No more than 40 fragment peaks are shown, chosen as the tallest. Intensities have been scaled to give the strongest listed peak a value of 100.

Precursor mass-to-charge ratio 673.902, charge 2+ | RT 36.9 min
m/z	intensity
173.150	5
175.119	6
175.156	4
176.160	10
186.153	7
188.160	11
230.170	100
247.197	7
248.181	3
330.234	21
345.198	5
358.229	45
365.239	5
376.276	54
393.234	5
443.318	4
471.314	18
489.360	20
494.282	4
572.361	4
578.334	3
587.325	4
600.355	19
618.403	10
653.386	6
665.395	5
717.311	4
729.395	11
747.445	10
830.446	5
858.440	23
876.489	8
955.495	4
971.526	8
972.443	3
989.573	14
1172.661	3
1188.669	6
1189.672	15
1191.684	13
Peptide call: (+229.16)-QLEEEIK(+229.16)
Confidence: 98%
Could also be: none in contention
Matched intensity: 73% | Backbone bonds with an ion: 6 of 6 | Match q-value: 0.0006
Fragment annotation:
- cleaved tag, 230.170
- y1, 376.276
- b1, 358.229
- b5, 858.440
- a1, 330.234
- y2, 489.360
- b3, 600.355
- b2, 471.314
- y6, 989.573
- b4, 729.395
- y4, 747.445
- y3, 618.403
- y5, 876.489
- b6, 971.526
- a5, 830.446
- a2, 443.318
- a3, 572.361

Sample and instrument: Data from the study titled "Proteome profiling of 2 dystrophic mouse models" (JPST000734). Organism(s): Mus musculus. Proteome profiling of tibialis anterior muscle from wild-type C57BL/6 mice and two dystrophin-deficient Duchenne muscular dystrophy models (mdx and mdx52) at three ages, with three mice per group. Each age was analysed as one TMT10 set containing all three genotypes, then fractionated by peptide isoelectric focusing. Experimental condition: strain: C57BL/6 background; material: tibialis anterior muscle; health: mixed: healthy and Duchenne muscular dystrophy models; time: 16 weeks of age; multiplexed genotypes: wild type, mdx, mdx52 (3 mice each); fraction: IEF fraction 46. Digestion of the proteins employed trypsin. Instrument = Q Exactive; fragmentation = HCD.